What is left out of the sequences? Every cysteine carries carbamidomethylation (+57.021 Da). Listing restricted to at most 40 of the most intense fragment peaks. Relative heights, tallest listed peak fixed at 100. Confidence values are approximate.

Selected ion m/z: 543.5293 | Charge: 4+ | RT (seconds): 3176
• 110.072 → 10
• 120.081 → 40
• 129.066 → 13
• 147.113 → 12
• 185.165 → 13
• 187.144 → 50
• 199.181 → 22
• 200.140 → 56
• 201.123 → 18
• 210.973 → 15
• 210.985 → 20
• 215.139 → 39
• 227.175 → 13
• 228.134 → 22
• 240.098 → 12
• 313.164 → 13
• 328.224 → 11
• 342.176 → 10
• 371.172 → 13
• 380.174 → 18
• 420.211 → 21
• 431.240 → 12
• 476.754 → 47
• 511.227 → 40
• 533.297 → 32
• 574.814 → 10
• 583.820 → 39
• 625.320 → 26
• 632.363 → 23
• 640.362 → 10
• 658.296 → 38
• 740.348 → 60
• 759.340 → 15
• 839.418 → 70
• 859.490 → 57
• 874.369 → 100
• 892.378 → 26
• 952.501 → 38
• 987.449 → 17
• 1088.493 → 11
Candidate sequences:
1. EQDRFTDITLIVDGHHFK, 99%
Formula: C97H147N27O30 | Monoisotopic mass: 2170.0807 Da | Mass error: +3.4 ppm | Matched intensity: 76% | Cleavages seen: 9 of 17 | Protein match: Zinc finger protein 131 (ZNF131, P52739) | Protein positions: 29-46 | Neutral mass: 2170.088 Da | Order not shown by the fragments: E1-D7, G14-H15, H16-F17
What each peak is: 147.11 [y1]; 431.24 [y3]; 625.32 [y5]; 313.16 [y5 2+]; 740.35 [y6]; 839.42 [y7]; 420.21 [y7 2+]; 952.50 [y8]; 476.75 [y8 2+]; 533.30 [y9 2+]; 583.82 [y10 2+]; 640.36 [y11 2+]; 892.38 [b7]; 574.81 [y10-H2O 2+]; 240.10 [b2-H2O]; 511.23 [b4-H2O]; 658.30 [b5-H2O]; 759.34 [b6-H2O]; 380.17 [b6-H2O 2+]; 874.37 [b7-H2O]; 987.45 [b8-H2O]; 1088.49 [b9-H2O]; 187.14 [int. IT-CO]; 199.18 [int. LI-CO]; 215.14 [int. IT]; 227.18 [int. LI]; 328.22 [int. ITL]; 110.07 [imm. H]; 120.08 [imm. F]

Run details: The sample under study is from Homo sapiens. Conditions of this sample: strain: U2OS; material: cells; method: Q Exactive HF; fraction: F4. Proteins were cut into peptides with trypsin. For these spectra the fragmentation method was HCD.